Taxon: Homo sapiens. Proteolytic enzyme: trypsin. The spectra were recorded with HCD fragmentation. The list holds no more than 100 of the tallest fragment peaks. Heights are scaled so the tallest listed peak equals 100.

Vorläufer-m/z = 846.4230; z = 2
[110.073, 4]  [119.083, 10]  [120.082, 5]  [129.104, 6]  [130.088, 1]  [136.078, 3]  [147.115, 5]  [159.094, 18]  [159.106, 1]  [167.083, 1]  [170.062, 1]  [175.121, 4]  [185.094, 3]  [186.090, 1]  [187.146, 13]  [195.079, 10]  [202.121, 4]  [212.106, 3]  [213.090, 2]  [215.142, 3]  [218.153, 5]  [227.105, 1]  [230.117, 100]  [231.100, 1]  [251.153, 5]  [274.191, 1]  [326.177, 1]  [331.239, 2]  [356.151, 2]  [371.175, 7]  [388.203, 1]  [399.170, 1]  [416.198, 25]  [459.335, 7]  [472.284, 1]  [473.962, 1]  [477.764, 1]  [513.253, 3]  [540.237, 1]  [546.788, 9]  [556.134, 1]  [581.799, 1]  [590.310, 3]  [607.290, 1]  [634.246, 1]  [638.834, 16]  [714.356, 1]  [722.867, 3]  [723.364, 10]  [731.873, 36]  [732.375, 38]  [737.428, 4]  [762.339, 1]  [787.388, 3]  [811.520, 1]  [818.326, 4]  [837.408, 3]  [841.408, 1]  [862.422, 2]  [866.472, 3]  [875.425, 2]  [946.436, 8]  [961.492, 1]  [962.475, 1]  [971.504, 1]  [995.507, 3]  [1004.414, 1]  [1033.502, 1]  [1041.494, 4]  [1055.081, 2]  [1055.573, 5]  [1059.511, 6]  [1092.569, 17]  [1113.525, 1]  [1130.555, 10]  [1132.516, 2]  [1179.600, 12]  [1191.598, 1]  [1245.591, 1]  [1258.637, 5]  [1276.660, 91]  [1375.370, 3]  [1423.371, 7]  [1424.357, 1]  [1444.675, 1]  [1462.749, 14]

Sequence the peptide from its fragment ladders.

Since the precursor at m/z 846.4230 has charge 2+, its neutral mass is 1690.831 Da.

y series, C-terminal residue first, counted from water plus a proton (19.018):
y1 147.115: +128.097 = K
y2 218.153: +71.038 = A
y3 331.239: +113.086 = L/I
y4 459.335: +128.096 = K
y6 737.428: +278.093 = a gap that may be D + Y, or F + M, or M + M(+15.99) (this step gives no order)
y7 866.472: +129.044 = E
y8 995.507: +129.035 = E
y9 1092.569: +97.062 = P
y10 1179.600: +87.031 = S
y11 1276.660: +97.060 = P
y12 1462.749: +186.089 = W
MH+ minus the last y ion: 229.09 = a gap that may be D + N, or Q + T (this step gives no order)

Starting from a proton (1.007), the b series reads from the N-terminus:
b2 230.117: +229.110 = a gap that may be Q + T (this step gives no order)
b3 416.198: +186.081 = W
b4 513.253: +97.055 = P

So far the sequence reads <229.110>WPSPEE<278.093>KLAK, with masses in place of the unread parts. Mass does not tell L from I, so L stands for either.

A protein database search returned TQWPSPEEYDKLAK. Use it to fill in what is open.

- TQ: calculated 229.106, observed 229.110
- YD: calculated 278.090, observed 278.093
The whole peptide comes to 1690.820 Da, against 1690.831 measured.

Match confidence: 0.99
Fragment annotation: b2 (230.117) | y11 (1276.660) | y12++ iso1 (732.375) | y12++ (731.873) | b3 (416.198) | immonium W (159.094) | y9 (1092.569) | y11++ (638.834) | y12 (1462.749) | y10 (1179.600) | y12-NH3++ (723.364) | y9++ (546.788) | int. WPS (371.175) | y4 (459.335) | y1-H2O (129.104) | y2 (218.153) | y11-H2O (1258.637) | y1 (147.115) | a2 (202.121) | y6 (737.428) | immonium Y (136.078) | y7 (866.472) | b2-H2O (212.106) | b4 (513.253) | y10++ (590.310) | int. PS (185.094) | y13-NH3++ (787.388) | y12-H2O++ (722.867) | y8 (995.507) | int. PEE (356.151) | y3 (331.239) | b2-NH3 (213.090) | b3-NH3 (399.170) | int. PEEYD (634.246) | int. PEEYDK (762.339) | y1-NH3 (130.088) | int. PE (227.105) | int. PSPEE (540.237) | a3 (388.203) | int. PS-H2O (167.083)